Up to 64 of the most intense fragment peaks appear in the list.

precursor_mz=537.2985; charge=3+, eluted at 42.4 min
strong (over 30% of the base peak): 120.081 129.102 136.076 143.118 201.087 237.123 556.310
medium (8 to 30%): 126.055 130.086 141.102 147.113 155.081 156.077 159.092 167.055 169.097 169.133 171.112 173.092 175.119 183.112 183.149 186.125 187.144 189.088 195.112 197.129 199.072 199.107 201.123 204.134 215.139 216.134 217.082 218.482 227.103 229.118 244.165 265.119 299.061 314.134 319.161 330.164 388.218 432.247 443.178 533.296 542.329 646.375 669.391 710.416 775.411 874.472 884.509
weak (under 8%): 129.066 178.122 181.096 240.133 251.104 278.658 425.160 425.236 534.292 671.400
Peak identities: y1 +K at 147.113 | y2 +P at 244.165 | y4 +SG at 388.218 | y6 +PA at 556.310 | y6++ at 278.658 | y7 +I at 669.391 | b2 +GI at 171.112 | y1-H2O at 129.102 | y1-NH3 at 130.086 | a2 at 143.118
Putative peptide: GIPESEISKIPASGPK - 0.90
Molecular formula: C71H120N18O24 | Calculated mass: 1608.8723 Da | Explained intensity: 28% | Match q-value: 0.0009 | Measured neutral mass: 1608.874 Da | Order not shown by the fragments: G1-I2, P3-K9, P11-A12, S13-G14

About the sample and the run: Sample details: material: conidial surface peptides (trypsin shaving); medium: potato dextrose agar. Digestion enzyme: trypsin. Spectrometer: Q Exactive HF.